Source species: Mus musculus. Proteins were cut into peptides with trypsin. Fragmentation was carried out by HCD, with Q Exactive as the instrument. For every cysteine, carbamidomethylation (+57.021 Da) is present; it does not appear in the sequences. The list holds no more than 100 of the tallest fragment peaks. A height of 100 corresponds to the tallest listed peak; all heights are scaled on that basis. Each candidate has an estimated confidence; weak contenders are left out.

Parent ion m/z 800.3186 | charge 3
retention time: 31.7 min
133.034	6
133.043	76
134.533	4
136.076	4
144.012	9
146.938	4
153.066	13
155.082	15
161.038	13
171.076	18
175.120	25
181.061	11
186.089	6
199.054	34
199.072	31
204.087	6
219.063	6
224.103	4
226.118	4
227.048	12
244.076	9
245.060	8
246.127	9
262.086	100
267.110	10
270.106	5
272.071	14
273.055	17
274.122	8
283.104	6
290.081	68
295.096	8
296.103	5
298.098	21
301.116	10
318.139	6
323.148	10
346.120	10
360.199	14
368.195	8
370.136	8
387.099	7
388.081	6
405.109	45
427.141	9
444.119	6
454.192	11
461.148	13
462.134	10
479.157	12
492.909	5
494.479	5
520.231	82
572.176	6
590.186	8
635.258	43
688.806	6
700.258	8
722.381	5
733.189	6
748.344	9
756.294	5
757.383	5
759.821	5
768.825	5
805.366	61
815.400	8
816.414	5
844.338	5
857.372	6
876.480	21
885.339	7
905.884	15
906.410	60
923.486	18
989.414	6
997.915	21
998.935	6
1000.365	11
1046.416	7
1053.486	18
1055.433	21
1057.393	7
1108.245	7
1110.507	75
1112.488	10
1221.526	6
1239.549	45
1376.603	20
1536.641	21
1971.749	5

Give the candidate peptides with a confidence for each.
- CEDGQCICHEGFTGLDCGQR - 99%

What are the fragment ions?
133.043  a1
175.120  y1
186.089  int GQ
246.127  int CI-CO
262.086  a2
267.110  int HE
272.071  b2-H2O
274.122  int CI
290.081  b2
298.098  int CH
301.116  int DGQ
346.120  int GQC
360.199  y3
387.099  b3-H2O
405.109  b3
427.141  int CHE
444.119  b4-H2O
461.148  int DGQC
462.134  b4
520.231  y4
572.176  b5-H2O
590.186  b5
635.258  y5
688.806  y12(2+)
733.189  b6-NH3
748.344  y6
759.821  y13-H2O(2+)
768.825  y13(2+)
805.366  y7
906.410  y8
989.414  y17-NH3(2+)
997.915  y17(2+)
1046.416  y18-H2O(2+)
1053.486  y9
1055.433  y18(2+)
1110.507  y10
1221.526  y11-H2O
1239.549  y11
1376.603  y12
1536.641  y13

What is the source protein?
Tenascin (Tnc, Q80YX1), residues 573 to 592.

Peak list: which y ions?
y1, y3, y4, y5, y6, y7, y8, y9, y10, y11, y12, y13, y17 and y18.